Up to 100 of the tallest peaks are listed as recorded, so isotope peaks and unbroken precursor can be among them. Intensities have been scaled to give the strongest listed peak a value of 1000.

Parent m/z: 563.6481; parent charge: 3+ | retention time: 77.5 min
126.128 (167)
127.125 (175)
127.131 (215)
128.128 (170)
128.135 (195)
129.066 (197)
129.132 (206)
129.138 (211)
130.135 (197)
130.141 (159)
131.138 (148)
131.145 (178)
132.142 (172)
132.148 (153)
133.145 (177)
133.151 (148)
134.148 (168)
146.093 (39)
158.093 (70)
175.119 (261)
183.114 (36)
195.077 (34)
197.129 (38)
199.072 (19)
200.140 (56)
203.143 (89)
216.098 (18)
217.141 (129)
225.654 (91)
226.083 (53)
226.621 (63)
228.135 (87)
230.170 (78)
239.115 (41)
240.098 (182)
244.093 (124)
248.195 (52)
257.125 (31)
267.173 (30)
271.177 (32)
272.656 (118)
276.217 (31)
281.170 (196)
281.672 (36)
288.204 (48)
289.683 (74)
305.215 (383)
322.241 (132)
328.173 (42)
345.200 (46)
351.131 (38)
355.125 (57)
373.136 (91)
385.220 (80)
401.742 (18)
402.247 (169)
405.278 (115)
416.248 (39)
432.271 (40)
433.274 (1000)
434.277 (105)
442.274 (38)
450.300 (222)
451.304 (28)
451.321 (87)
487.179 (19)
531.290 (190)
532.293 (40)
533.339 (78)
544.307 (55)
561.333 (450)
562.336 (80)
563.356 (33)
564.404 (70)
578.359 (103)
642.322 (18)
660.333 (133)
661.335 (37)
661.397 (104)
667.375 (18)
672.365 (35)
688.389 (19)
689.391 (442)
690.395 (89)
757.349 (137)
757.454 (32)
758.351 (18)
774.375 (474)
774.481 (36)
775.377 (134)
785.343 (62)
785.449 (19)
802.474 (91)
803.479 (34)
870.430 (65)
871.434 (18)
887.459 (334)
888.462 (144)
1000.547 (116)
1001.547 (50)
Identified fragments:
tag reporter 126.128
tag reporter 127.125
tag reporter 127.131
tag reporter 128.128
tag reporter 128.135
tag reporter 129.132
tag reporter 129.138
tag reporter 130.135
tag reporter 130.141
tag reporter 131.138
tag reporter 131.145
tag reporter 132.142
tag reporter 132.148
tag reporter 133.145
tag reporter 133.151
tag reporter 134.148
y1-NH3 158.093
y1 175.119
internal LN-CO 200.140
internal NE-CO 216.098
internal NE-H2O 226.083
internal LN 228.135
internal NE 244.093
internal QQ 257.125
y2-NH3 271.177
y2 288.204
whole tag 305.215
internal NEE-H2O 355.125
internal NEE 373.136
y3-NH3 385.220
y3 402.247
a1 405.278
b1 433.274
b1 isotope 434.277
internal NEEN 487.179
y4 531.290
y4 isotope 532.293
a2 533.339
b2-NH3 544.307
b2 561.333
b2 isotope 562.336
y5-H2O 642.322
y5 660.333
y5 isotope 661.335
a3 661.397
b3-NH3 672.365
b3 689.391
b3 isotope 690.395
y6-NH3 757.349
y6-NH3 isotope 758.351
y6 774.375
a4 774.481
y6 isotope 775.377
b4-NH3 785.449
b4 802.474
b4 isotope 803.479
y7-NH3 870.430
y7-NH3 isotope 871.434
y7 887.459
y7 isotope 888.462
y8 1000.547
y8 isotope 1001.547
Assignment: (+304.21)-QQQLLNEENLR (0.99)
Modifications: a TMTpro tag on the N-terminus
Chemical formula: C65[13C]7H122N20[15N]2O24
Monoisotopic mass: 1687.9178 Da
Precursor mass error: +2.8 ppm
Share of listed intensity explained: 77%
Bond coverage: 10 of 10
Source protein: ATPase family AAA domain-containing protein 3A (Atad3a, Q3KRE0)
Position in protein: 146-156
Order not shown by the fragments: none

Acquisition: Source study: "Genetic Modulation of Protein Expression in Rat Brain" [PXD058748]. The origin of the sample is Rattus norvegicus. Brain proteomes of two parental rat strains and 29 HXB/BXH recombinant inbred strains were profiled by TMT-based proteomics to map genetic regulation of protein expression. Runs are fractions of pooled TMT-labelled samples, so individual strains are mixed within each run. Sample details: material: whole brain. Peptides were produced with trypsin as the protease. Fragmentation was carried out by HCD, with Orbitrap Fusion as the instrument.